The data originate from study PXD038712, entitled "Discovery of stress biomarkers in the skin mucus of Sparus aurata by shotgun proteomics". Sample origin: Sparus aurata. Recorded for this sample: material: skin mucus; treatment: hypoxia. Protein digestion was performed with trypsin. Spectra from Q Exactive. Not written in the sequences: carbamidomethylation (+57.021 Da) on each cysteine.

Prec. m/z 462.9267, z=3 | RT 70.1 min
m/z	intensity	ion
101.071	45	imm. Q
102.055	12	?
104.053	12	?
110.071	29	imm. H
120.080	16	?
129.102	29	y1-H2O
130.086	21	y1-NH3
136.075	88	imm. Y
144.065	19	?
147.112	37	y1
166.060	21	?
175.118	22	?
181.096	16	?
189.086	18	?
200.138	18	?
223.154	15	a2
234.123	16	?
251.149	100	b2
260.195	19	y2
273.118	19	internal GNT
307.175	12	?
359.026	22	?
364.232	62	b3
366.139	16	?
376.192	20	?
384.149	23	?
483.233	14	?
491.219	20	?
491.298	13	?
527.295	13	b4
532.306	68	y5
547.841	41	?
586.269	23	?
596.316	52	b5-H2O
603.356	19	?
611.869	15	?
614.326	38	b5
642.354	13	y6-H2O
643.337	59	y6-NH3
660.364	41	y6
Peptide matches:
- IHLYSIQGNTLK | probable
Modified residues: none
Formula: C63H103N17O18
Calculated mass: 1385.7667 Da
Precursor mass error: -6.1 ppm
Cleavages seen: 8 of 11
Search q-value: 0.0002
Protein match: WD repeat domain 1 (WDR1, A0A671UFB5)
Species: Sparus aurata
Neutral mass: 1385.758 Da
Stretches of unproven order: I1-H2, G8-T10